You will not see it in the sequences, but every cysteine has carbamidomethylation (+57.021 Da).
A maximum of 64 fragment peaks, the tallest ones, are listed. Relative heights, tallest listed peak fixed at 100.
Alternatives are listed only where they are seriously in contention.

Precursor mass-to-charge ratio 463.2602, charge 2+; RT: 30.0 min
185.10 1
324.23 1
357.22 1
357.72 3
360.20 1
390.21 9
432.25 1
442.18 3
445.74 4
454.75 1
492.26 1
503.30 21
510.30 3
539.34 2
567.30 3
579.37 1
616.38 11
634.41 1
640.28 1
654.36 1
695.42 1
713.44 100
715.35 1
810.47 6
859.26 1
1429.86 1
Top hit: DPPLLWGK
Confidence in the match: 99%
Next best: none close
Elemental formula: C45H68N10O11 | Monoisotopic mass: 924.5069 Da | Precursor error: -1.1 ppm | Matched intensity: 81% | Neutral mass: 924.506 Da | Residues the ladder does not order: D1-P2, W6-K8
Assignments: a2 185.10, y6++ 357.22, y3 390.21, p-NH3++ 454.75, y4 503.30, PLLW internal 510.30, y5 616.38, y6 713.44

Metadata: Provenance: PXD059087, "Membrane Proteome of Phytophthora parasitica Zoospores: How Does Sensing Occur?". The sample was taken from Phytophthora nicotianae. Conditions of this sample: material: zoospore cell body membrane fraction; time: zoospore stage; medium: V8 liquid medium, then 2% water agar for 7 days, zoospores released in water; extract: membrane-enriched (Mem-PER), SDS-PAGE gel band in-gel tryptic digest. Enzyme used for proteolysis: trypsin. The data come from timsTOF Pro.